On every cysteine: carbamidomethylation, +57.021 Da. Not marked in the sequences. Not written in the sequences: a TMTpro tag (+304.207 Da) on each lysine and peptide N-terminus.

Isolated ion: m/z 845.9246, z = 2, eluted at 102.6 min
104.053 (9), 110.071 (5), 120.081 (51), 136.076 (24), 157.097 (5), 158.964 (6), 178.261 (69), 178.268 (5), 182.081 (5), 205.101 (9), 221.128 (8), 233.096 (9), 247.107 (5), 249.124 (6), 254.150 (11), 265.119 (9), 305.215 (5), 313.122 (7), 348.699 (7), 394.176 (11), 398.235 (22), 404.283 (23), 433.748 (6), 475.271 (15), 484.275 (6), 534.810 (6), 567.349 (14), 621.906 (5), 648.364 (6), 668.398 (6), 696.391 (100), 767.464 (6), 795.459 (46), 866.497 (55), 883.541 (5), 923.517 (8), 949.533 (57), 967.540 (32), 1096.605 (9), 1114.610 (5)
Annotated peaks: Imm-M 104.053; Imm-F 120.081; Imm-Y 136.076; y1 182.081; internal-TM-28 205.101; internal-TF-28 221.128; internal-TM 233.096; internal-YT-18 247.107; internal-TF 249.124; internal-YT 265.119; whole tag 305.215; y2 313.122; b1 404.283; b2 567.349; a3 668.398; b3 696.391; a4 767.464; b4 795.459; b5 866.497; b6-18 949.533; b6 967.540; b7-18 1096.605; b7 1114.610
Sequences that fit:
  VYEVATFYTMY [99%]
Precursor mass error: +3.6 ppm | Matched intensity: 72% | Backbone bonds with an ion: 9 of 10 | Protein: NADH dehydrogenase [ubiquinone] flavoprotein 2, mitochondrial (Ndufv2, Q9D6J6) | Residues: 111-121 | Taxon: Mus musculus | Cleavage: one end was not made by the enzyme | Order not fixed by the main ion series: Y8-T9

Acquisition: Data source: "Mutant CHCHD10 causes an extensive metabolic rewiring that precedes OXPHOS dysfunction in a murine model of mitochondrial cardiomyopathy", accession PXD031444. The biological source of the sample is Mus musculus. Cleavage enzyme: trypsin. Spectra were recorded on Orbitrap Fusion Lumos using HCD fragmentation.